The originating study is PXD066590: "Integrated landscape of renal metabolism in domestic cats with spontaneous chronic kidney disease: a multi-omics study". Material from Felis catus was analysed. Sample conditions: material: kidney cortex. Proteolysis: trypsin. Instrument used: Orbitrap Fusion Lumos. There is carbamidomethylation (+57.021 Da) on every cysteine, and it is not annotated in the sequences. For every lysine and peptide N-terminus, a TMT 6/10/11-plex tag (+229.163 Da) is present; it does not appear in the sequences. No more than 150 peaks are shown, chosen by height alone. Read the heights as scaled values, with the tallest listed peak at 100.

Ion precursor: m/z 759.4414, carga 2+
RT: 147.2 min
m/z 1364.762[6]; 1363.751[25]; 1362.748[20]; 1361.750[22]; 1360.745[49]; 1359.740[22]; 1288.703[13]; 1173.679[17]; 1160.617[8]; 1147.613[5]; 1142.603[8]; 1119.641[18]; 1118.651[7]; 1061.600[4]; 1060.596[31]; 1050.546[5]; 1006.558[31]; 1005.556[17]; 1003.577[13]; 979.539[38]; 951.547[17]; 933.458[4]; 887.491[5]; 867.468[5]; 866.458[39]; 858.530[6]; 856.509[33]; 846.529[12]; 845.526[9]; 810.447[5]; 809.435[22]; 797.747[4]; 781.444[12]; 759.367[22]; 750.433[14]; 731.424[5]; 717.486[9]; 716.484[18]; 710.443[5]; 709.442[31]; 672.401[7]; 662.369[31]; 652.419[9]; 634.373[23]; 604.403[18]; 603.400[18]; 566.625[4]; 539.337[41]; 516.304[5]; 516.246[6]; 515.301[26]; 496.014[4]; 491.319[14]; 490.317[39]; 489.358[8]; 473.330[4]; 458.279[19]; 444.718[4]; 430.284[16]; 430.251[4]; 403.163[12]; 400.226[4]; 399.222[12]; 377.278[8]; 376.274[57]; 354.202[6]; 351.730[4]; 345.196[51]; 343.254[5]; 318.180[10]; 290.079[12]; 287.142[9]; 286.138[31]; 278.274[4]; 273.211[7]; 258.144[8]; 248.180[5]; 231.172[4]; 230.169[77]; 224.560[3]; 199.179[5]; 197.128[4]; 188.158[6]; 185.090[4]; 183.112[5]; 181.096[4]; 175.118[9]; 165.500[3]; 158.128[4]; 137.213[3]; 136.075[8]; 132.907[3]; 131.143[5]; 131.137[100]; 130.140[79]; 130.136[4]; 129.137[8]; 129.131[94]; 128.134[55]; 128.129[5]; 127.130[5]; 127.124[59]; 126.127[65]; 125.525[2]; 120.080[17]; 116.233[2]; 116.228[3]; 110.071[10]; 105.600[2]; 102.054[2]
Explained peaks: imm. F at 120.080, tag reporter at 126.127, tag reporter at 127.124, tag reporter at 127.130, tag reporter at 128.129, tag reporter at 128.134, tag reporter at 129.131, tag reporter at 129.137, tag reporter at 130.136, tag reporter at 130.140, tag reporter at 131.137, tag reporter at 131.143, imm. Y at 136.075, tag ion at 230.169, tag ion M+1 at 231.172, internal-LGF at 318.180, b1 at 345.196, y1 at 376.274, y1 M+1 at 377.278, a2 at 430.284, b2 at 458.279, b3 at 515.301, b3 M+1 at 516.304, y2 at 539.337, a4 at 634.373, y3 at 652.419, b4 at 662.369, y4 at 709.442, y4 M+1 at 710.443, prec-H2O++ at 750.433, a5 at 781.444, b5 at 809.435, y5 at 856.509, b6 at 866.458, b6 M+1 at 867.468, a7 at 951.547, b7 at 979.539, y6 at 1003.577, y7 at 1060.596, y7 M+1 at 1061.600, b8 at 1142.603, y8 at 1173.679
Candidates, best first:
1. DLGFFGIYK (secure, 99%)
Mods: only the fixed ones; Molecular formula: C69[13C]8H114N12[15N]2O17; Precursor mass error: -0.9 ppm; Matched intensity: 64%; Cleavages seen: 8 of 8; Protein: EF-hand domain-containing protein (SLC25A13, A0ABI7WB65); Precursor neutral mass: 1516.868 Da; Order not shown by the fragments: none